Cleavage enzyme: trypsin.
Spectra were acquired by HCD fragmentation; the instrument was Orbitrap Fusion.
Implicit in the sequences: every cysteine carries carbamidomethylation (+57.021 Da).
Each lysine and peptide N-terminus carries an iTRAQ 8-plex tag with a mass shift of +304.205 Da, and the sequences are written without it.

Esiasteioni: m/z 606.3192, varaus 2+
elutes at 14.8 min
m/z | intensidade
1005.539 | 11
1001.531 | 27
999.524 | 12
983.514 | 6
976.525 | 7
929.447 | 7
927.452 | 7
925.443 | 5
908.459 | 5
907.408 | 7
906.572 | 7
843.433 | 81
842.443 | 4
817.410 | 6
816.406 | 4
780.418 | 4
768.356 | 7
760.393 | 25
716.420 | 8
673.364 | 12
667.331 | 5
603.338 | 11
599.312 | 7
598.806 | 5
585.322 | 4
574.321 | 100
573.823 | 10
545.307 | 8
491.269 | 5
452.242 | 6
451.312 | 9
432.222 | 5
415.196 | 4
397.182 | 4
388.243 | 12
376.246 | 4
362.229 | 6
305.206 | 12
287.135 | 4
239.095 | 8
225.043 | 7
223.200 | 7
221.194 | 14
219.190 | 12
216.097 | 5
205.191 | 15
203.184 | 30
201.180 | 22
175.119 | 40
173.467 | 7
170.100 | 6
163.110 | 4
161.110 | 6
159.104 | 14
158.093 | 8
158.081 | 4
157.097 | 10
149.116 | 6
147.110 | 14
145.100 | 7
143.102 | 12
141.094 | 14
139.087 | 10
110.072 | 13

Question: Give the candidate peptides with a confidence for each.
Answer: M[+15.9949]SQLQER - almost certain, 99%

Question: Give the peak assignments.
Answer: 158.093 y(1)-NH3 | 175.119 y(1) | 287.135 y(2)-NH3 | 415.196 y(3)-NH3 | 432.222 y(3) | 452.242 b(1) | 545.307 y(4) | 574.321 p-CH4SO 2+ | 603.338 b(3)-CH4SO | 667.331 b(3) | 673.364 y(5) | 716.420 b(4)-CH4SO | 760.393 y(6) | 780.418 b(4)

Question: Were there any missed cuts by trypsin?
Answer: Zero missed sites.

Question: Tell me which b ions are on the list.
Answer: b1, b3 and b4.